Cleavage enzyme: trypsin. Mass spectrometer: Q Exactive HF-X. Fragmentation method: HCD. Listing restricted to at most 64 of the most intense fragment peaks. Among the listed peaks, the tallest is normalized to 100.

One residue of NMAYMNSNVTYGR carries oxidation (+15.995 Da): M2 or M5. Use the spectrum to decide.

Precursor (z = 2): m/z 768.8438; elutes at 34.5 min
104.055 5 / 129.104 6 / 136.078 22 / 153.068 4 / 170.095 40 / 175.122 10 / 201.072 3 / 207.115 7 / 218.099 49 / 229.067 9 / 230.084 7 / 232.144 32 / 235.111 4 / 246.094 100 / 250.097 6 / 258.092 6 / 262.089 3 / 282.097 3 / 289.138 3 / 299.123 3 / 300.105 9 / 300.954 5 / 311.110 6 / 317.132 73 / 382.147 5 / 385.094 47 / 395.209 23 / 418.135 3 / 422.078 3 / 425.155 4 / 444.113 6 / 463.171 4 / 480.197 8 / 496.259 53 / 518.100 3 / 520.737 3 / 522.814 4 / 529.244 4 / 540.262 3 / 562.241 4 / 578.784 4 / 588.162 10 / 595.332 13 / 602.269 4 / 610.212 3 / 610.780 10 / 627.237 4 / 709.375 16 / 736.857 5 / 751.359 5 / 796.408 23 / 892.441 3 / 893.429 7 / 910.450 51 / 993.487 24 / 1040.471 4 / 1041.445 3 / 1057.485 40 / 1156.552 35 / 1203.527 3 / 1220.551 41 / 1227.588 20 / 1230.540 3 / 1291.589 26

M5 accounts for b_2 at 246.094, b_3 at 317.132 and y_10 at 1220.551, which M2 cannot do. The modification is assigned to M5: NMAYM(+15.99)NSNVTYGR.

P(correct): 99%
Fragment assignments:
y_1: 175.122
y_2: 232.144
y_3: 395.209
y_4: 496.259
y_5: 595.332
y_6: 709.375
y_7: 796.408
y_8: 910.450
y_9: 1057.485
y_9^2: 529.244
y_10: 1220.551
y_10^2: 610.780
y_11: 1291.589
b_2: 246.094
b_3: 317.132
b_4: 480.197
b_5: 627.237
y_8-18: 892.441
y_8-17: 893.429
y_9-64: 993.487
y_9-17: 1040.471
y_9-17^2: 520.737
y_10-64: 1156.552
y_10-17: 1203.527
y_10-64^2: 578.784
y_10-17^2: 602.269
y_11-64: 1227.588
b_2-17: 229.067
b_3-18: 299.123
b_3-17: 300.105
b_4-17: 463.171
b_5-17: 610.212
a_2: 218.099
a_3: 289.138
int. AY-28: 207.115
int. AY: 235.111
int. M(+15.99)N: 262.089
int. YM(+15.99): 311.110
int. AYM(+15.99): 382.147
int. YM(+15.99)N: 425.155
imm(M): 104.055
imm(Y): 136.078